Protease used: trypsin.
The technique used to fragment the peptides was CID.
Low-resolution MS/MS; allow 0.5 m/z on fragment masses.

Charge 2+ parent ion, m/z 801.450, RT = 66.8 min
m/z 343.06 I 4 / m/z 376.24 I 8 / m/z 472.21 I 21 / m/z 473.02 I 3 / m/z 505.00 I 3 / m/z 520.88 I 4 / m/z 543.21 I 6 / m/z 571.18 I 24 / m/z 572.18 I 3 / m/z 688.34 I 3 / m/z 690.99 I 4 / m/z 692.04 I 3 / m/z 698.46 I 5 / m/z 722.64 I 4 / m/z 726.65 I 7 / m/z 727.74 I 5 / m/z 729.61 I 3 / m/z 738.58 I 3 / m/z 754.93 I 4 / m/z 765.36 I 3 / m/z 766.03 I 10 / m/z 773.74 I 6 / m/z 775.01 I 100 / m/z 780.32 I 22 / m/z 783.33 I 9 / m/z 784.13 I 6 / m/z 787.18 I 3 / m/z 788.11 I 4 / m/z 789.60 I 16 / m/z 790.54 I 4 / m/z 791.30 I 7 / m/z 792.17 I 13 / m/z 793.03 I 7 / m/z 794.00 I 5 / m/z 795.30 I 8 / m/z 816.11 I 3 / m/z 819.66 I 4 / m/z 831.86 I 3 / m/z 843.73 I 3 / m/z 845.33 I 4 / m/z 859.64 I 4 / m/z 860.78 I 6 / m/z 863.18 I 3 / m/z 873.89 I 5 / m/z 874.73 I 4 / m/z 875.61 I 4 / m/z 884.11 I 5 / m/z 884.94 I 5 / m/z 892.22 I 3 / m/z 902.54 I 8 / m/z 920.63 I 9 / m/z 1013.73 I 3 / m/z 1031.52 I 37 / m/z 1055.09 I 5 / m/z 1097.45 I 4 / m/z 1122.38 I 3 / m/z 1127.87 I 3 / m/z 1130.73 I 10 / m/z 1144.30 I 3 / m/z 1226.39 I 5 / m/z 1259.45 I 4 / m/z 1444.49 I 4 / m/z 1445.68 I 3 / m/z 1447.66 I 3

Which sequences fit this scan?
(tmt)-LEVPENWEK(tmt)
Estimated probability: 95%

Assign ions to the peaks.
376.24: y1
1031.52: y6
1130.73: y7
472.21: b2
571.18: b3
1097.45: b7
543.21: a3
792.17: precursor-H2O 2+
473.02: b2 isotope
572.18: b3 isotope

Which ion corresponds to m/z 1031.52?
m/z 1031.52 corresponds to y6, i.e. the last 6 residues (PENWEK), charge 1+.

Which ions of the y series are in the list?
y1, y6 and y7.

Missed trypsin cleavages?
The peptide contains none.

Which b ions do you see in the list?
b2, b3 and b7.